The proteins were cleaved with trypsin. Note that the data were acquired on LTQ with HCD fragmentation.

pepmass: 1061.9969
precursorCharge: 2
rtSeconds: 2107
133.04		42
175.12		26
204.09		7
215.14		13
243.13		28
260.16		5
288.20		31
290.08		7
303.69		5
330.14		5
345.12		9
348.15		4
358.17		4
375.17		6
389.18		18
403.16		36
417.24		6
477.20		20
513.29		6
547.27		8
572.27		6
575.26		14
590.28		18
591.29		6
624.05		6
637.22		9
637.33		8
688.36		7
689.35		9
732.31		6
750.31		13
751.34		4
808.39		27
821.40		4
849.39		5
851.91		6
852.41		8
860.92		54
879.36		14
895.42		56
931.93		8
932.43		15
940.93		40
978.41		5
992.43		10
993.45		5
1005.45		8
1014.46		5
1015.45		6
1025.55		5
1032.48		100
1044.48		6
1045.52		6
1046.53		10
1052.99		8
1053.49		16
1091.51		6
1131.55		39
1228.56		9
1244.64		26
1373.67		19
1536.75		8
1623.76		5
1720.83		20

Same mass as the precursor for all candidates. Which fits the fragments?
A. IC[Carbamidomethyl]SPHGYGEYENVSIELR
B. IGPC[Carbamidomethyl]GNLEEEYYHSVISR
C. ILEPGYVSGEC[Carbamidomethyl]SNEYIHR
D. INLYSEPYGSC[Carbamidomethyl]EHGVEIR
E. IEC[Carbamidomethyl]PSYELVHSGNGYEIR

E, i.e. IEC[Carbamidomethyl]PSYELVHSGNGYEIR.

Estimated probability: 0.99
What each peak is:
| m/z | ion |
|---|---|
| 133.04 | C(cam) immonium |
| 175.12 | y1 |
| 215.14 | a2 |
| 243.13 | b2 |
| 288.20 | y2 |
| 290.08 | int EC[Carbamidomethyl] |
| 330.14 | int PSY-H2O |
| 345.12 | int C[Carbamidomethyl]PS |
| 348.15 | int PSY |
| 375.17 | a3 |
| 403.16 | b3 |
| 417.24 | y3 |
| 477.20 | int PSYE |
| 590.28 | int PSYEL |
| 637.33 | y5 |
| 689.35 | int PSYELV |
| 732.31 | b6-H2O |
| 750.31 | b6 |
| 808.39 | y7 |
| 851.91 | y15-H2O++ |
| 852.41 | y15-H2O++ 13C |
| 860.92 | y15++ |
| 879.36 | b7 |
| 895.42 | y8 |
| 931.93 | y16-H2O++ |
| 932.43 | y16-NH3++ |
| 940.93 | y16++ |
| 992.43 | b8 |
| 1005.45 | y17++ |
| 1015.45 | y9-NH3 |
| 1032.48 | y9 |
| 1052.99 | p-H2O++ |
| 1053.49 | p-NH3++ |
| 1091.51 | b9 |
| 1131.55 | y10 |
| 1228.56 | b10 |
| 1244.64 | y11 |
| 1373.67 | y12 |
| 1536.75 | y13 |
| 1623.76 | y14 |
| 1720.83 | y15 |